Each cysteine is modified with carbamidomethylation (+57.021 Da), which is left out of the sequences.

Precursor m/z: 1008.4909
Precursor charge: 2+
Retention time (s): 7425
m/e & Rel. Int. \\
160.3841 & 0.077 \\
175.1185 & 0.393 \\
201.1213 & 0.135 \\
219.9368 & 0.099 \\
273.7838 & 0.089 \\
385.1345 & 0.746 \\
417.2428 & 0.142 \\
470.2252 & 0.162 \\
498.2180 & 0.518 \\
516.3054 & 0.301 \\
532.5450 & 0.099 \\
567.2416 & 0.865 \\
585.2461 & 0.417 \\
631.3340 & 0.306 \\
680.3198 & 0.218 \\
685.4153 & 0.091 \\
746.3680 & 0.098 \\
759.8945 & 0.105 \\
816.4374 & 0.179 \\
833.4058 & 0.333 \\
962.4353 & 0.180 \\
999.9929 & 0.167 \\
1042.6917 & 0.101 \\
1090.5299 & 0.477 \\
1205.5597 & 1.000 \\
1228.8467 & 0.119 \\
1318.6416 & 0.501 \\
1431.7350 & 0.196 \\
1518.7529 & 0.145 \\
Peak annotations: 175.12: y1+; 201.12: internal-LS; 385.13: b4+; 417.24: y3+; 470.23: a5+; 498.22: b5+; 516.31: y4+; 567.24: b6-H2O+; 585.25: b6+; 631.33: y5+; 680.32: b7-H2O+; 746.37: y6+; 759.89: y13++; 816.44: y14++; 833.41: y7+; 962.44: y8+; 999.99: precursor-NH3++; 1090.53: y9+; 1205.56: y10+; 1318.64: y11+; 1431.74: y12+; 1518.75: y13+
Possible sequences:
#1 (pyro)-QASDLSLIDKESDDVLER | 0.99
Modified residues: cyclisation to pyroglutamate on the N-terminus
Monoisotopic mass: 2014.9695 Da
Bond coverage: 13 of 17
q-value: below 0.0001
Protein match: Transcription initiation factor TFIID subunit 5 (Taf5, Q8C092)
Residues: 510-527
Measured neutral mass: 2014.967 Da

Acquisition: The specimen is from Mus musculus. Recorded for this sample: strain: Pkd1 flox/flox; Pax8rtTA; TetOCre; material: primary kidney cell culture; extract: anti-Anks3 immunoprecipitate, 75 kDa gel band. Proteins were digested with trypsin. MS instrument: Q Exactive Plus.